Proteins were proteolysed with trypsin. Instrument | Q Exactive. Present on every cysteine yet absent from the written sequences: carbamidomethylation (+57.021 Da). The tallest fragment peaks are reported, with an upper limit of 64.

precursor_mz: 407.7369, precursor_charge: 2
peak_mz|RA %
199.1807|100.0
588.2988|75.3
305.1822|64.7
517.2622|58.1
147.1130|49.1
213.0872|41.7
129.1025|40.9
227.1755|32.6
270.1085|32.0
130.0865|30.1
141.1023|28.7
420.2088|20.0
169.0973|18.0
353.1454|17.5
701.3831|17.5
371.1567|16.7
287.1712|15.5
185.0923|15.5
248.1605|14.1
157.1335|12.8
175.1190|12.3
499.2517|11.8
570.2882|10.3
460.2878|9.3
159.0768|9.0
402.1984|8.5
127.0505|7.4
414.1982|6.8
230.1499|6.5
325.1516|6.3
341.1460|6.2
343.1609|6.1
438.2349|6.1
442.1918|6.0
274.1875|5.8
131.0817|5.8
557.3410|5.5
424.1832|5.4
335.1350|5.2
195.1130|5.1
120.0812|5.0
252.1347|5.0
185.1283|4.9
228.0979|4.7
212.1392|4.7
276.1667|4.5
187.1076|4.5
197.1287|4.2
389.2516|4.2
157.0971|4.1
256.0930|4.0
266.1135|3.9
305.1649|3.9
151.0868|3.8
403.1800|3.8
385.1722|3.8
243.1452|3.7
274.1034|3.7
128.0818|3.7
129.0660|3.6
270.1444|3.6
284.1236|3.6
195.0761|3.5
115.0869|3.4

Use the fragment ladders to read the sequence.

Converting the precursor at m/z 407.7369 (2+) to neutral mass gives 813.459 Da.

In the y series, reading runs from the C-terminus and begins at water plus a proton (19.018):
y1 147.1130: +128.0952 = K
y2 248.1605: +101.0475 = T
y3 305.1822: +57.0217 = G
y4 420.2088: +115.0266 = D
y5 517.2622: +97.0534 = P
y6 588.2988: +71.0366 = A
y7 701.3831: +113.0843 = L/I
Final y -> MH+: 113.08 = L/I

Matched to ILAPDGTK, 813.460 Da calc. The ladders do not distinguish L from I.

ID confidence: 99%
Ion assignments:
- y1, 147.1130
- y2, 248.1605
- y3, 305.1822
- y4, 420.2088
- y5, 517.2622
- y6, 588.2988
- y7, 701.3831
- b2, 227.1755
- y1-H2O, 129.1025
- y1-NH3, 130.0865
- y2-H2O, 230.1499
- y3-H2O, 287.1712
- y4-H2O, 402.1984
- y4-NH3, 403.1800
- y5-H2O, 499.2517
- y6-H2O, 570.2882
- a2, 199.1807
- GT-CO internal, 131.0817
- AP-CO internal, 141.1023
- LA-CO internal, 157.1335
- GT internal, 159.0768
- AP internal, 169.0973
- PD-CO internal, 185.0923
- LA internal, 185.1283
- PD internal, 213.0872
- DGT-H2O internal, 256.0930
- PDG internal, 270.1085
- DGT internal, 274.1034
- APD internal, 284.1236
- APDG internal, 341.1460
- PDGT internal, 371.1567